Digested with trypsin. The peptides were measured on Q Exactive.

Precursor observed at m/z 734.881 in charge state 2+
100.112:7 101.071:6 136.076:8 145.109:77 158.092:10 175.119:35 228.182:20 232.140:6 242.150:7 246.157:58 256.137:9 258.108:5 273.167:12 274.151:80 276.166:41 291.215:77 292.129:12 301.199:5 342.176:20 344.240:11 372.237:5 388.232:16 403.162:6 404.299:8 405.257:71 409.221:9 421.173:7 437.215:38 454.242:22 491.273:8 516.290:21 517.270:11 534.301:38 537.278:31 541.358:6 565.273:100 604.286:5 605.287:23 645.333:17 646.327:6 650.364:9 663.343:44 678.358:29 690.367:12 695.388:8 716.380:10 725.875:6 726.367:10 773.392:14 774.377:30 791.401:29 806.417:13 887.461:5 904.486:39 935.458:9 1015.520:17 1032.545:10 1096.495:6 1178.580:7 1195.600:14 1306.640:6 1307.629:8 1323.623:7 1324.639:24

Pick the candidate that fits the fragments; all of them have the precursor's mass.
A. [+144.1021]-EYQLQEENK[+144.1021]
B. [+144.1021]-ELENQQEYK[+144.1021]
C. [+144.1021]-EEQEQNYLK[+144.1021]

[+144.1021]-EYQLQEENK[+144.1021] (A).

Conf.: 0.99
Assignments:
m/z 101.071: Q immonium
m/z 136.076: Y immonium
m/z 145.109: intact tag
m/z 242.150: QL internal
m/z 246.157: a1
m/z 258.108: QE internal
m/z 274.151: b1
m/z 291.215: y1
m/z 292.129: YQ internal
m/z 388.232: y2-NH3
m/z 405.257: y2
m/z 409.221: a2
m/z 437.215: b2
m/z 516.290: y3-H2O
m/z 517.270: y3-NH3
m/z 534.301: y3
m/z 537.278: a3
m/z 565.273: b3
m/z 645.333: y4-H2O
m/z 650.364: a4
m/z 663.343: y4
m/z 678.358: b4
m/z 725.875: precursor-H2O(2+)
m/z 726.367: precursor-NH3(2+)
m/z 773.392: y5-H2O
m/z 774.377: y5-NH3
m/z 791.401: y5
m/z 806.417: b5
m/z 887.461: y6-NH3
m/z 904.486: y6
m/z 935.458: b6
m/z 1015.520: y7-NH3
m/z 1032.545: y7
m/z 1178.580: y8-NH3
m/z 1195.600: y8